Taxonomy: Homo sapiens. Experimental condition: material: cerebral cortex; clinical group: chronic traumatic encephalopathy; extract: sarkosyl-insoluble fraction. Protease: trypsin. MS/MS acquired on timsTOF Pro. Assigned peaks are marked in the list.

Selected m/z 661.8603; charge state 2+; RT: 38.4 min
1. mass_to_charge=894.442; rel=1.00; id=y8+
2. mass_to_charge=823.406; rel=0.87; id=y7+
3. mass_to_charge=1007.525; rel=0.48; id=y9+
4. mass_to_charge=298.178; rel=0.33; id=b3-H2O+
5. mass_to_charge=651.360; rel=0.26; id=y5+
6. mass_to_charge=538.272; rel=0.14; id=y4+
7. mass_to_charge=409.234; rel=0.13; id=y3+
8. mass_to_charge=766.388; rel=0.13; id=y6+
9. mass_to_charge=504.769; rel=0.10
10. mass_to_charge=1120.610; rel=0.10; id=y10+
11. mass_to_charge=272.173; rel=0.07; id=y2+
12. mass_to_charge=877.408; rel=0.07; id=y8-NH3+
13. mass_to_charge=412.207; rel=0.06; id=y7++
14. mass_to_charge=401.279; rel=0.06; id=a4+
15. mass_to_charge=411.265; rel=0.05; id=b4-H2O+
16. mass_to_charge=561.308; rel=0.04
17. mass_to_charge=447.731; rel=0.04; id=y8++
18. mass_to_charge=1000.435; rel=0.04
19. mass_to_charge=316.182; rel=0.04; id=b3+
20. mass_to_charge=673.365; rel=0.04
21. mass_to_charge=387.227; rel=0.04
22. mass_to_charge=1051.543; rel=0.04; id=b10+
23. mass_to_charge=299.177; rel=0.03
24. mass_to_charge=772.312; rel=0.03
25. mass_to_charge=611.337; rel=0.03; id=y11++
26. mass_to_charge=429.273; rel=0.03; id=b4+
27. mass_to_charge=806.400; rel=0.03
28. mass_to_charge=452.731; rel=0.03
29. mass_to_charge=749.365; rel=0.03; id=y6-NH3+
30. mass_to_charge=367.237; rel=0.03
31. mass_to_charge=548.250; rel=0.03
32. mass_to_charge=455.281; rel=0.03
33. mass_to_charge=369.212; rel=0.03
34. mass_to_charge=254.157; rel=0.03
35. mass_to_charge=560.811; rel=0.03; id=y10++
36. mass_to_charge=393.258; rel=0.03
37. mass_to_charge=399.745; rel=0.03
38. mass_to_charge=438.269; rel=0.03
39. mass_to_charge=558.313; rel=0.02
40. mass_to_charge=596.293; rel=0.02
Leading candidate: TTLLAGDIEHPR
Estimated confidence: 99%
Other contenders: none
Calculated mass: 1321.6990 Da
Precursor mass error: +5.3 ppm
Share of listed intensity explained: 86%
Bond coverage: 10 of 11
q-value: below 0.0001
Protein match: Prolow-density lipoprotein receptor-related protein 1 (LRP1, Q07954)
Protein positions: 1379-1390
Neutral mass: 1321.706 Da